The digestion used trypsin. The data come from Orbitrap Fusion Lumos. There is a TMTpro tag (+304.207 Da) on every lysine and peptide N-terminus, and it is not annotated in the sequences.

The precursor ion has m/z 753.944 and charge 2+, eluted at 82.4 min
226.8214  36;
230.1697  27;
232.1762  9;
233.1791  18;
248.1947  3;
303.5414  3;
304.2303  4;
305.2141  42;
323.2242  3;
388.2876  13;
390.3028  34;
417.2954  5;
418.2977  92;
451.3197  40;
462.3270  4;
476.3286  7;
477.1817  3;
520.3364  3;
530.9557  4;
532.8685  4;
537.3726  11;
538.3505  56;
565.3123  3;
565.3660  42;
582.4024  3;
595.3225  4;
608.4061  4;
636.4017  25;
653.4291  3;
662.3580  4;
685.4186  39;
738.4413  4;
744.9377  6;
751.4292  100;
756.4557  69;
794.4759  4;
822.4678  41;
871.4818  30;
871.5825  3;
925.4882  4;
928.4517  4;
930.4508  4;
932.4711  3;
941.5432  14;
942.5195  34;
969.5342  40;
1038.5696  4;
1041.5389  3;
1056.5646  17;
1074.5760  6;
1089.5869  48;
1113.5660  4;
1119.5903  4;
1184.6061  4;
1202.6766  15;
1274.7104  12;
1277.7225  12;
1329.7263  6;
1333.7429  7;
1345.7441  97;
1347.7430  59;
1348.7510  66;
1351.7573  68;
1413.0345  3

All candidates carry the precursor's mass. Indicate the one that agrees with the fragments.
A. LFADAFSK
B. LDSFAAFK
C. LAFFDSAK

A, that is, LFADAFSK.

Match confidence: 0.99
Explained peaks: 451.3197 is y1, 538.3505 is y2, 685.4186 is y3, 756.4557 is y4, 871.4818 is y5, 942.5195 is y6, 1089.5869 is y7, 418.2977 is b1, 565.3660 is b2, 636.4017 is b3, 751.4292 is b4, 822.4678 is b5, 969.5342 is b6, 1056.5646 is b7, 520.3364 is y2-18, 738.4413 is y4-18, 925.4882 is y6-17, 390.3028 is a1, 537.3726 is a2, 608.4061 is a3, 794.4759 is a5, 941.5432 is a6, 744.9377 is precursor-18(2+), 305.2141 is tag ion